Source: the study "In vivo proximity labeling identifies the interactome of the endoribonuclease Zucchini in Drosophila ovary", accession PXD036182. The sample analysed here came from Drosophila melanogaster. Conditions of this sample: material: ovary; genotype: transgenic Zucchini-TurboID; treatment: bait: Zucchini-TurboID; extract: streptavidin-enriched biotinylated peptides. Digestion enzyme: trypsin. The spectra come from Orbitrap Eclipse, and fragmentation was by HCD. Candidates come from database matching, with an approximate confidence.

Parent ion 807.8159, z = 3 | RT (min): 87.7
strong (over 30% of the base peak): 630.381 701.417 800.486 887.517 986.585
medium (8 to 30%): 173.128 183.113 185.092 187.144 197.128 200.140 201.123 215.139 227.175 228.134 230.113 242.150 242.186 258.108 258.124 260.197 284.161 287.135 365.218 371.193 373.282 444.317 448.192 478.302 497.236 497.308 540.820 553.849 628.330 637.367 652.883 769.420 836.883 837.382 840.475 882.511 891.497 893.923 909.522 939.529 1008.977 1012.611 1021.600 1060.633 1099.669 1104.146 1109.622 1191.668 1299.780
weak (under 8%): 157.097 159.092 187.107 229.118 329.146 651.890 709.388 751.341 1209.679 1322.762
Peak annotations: y2 +IK (260.197); y3 +L (373.282); y3++ (187.144); y4 +A (444.317); y6 +GE (630.381); y7 +A (701.417); y8 +V (800.486); y9 +S (887.517); y10 +V (986.585); y11 +L (1099.669); y13 +SI (1299.780); y21++ (1060.633); y22++ +S (1104.146); b2 +LT (215.139); b7 (709.388); b12 (1209.679); b13 +I (1322.762); y2-H2O (242.186); b2-H2O (197.128); b3-H2O (284.161); b12-H2O (1191.668); b13-H2O++ (652.883); int. SP-CO (157.097); int. LS-CO (173.128); int. LS-H2O (183.113); int. SP (185.092); int. VS (187.107); int. KA (200.140); int. LS (201.123); int. IL (227.175); int. VAG (228.134); int. AGE (258.108); int. AGEA (329.146); int. GEAL (371.193); int. PPVNTK (637.367)
Interpretation: LTSPPVNTKALSILVSVAGEALIK (prob. 0.99)
Molecular formula: C110H193N27O33
Intensity explained: 69%
Backbone bonds with an ion: 14 of 23
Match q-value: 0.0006
Protein: Lethal (3) 80Fj, isoform A (l(3)80Fj, Q7PLL6)
Location: 2044-2067
Species: Drosophila melanogaster
Cleavage: one end was not made by the enzyme
Order not fixed by the main ion series: L1-T2, P4-N7, T8-L11, G19-E20, I23-K24